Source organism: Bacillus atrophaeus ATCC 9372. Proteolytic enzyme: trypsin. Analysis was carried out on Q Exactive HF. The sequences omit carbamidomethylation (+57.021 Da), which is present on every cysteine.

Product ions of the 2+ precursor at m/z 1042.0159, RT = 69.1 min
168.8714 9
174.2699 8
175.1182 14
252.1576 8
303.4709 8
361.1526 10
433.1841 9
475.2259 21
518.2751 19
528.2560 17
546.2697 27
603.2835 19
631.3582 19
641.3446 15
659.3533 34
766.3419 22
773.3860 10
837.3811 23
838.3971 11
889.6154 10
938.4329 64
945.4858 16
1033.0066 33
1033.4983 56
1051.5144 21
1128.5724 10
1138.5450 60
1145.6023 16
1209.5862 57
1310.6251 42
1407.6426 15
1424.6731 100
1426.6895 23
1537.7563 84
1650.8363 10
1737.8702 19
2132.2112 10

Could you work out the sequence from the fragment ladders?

In neutral form, the 2+ precursor at m/z 1042.0159 has a mass of 2082.017 Da.

y fragments, read from the C-terminus, starting with one water and one proton (19.018):
y1 175.1182: +156.1004 = R
y? 475.2259: +300.1077 = a gap that fits H + Y, or N + W (order open)
y? 603.2835: +128.0576 = Q
y? 766.3419: +163.0584 = Y
y? 837.3811: +71.0392 = A
y? 938.4329: +101.0518 = T
y? 1051.5144: +113.0815 = L/I
y? 1138.5450: +87.0306 = S
y? 1209.5862: +71.0412 = A
y? 1310.6251: +101.0389 = T
y? 1424.6731: +114.0480 = N
y? 1537.7563: +113.0832 = L/I
y? 1650.8363: +113.0800 = L/I
y? 1737.8702: +87.0339 = S
Gap between the last y ion and the whole peptide (MH+): 345.15 = a gap, left open

Stepping through the b ions from the N-terminus, beginning from a proton (1.007):
b? 433.1841: +432.1768 = a gap, left open
b? 546.2697: +113.0856 = L/I
b? 659.3533: +113.0836 = L/I
b? 773.3860: +114.0327 = N
b? 945.4858: +172.0998 = a gap that fits A + T (order open)
b? 1145.6023: +200.1165 = a gap that fits L/I + S, or T + V (order open)

Reading, N- to C-terminus: <gap 345.15>SLLNTASLTAYQ<gap 300.1077>R (unresolved stretches are given as masses). I and L are not distinguished.

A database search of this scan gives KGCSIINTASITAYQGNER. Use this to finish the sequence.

345.15 = KGC[Carbamidomethyl] (calculated 345.147)
300.1077 = GNE (calculated 300.107)
Its calculated mass is 2082.016 Da, and the precursor gives 2082.017.

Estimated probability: 99%
Assigned peaks:
175.12 → y1
361.15 → internal-CSI
433.18 → b4
475.23 → y4
518.28 → a5
528.26 → b5-H2O
546.27 → b5
603.28 → y5
631.36 → a6
641.34 → b6-H2O
659.35 → b6
766.34 → y6
773.39 → b7
837.38 → y7
938.43 → y8
945.49 → b9
1033.01 → precursor-H2O 2+
1033.50 → precursor-NH3 2+
1051.51 → y9
1128.57 → b11-NH3
1138.55 → y10
1145.60 → b11
1209.59 → y11
1310.63 → y12
1407.64 → y13-NH3
1424.67 → y13
1537.76 → y14
1650.84 → y15
1737.87 → y16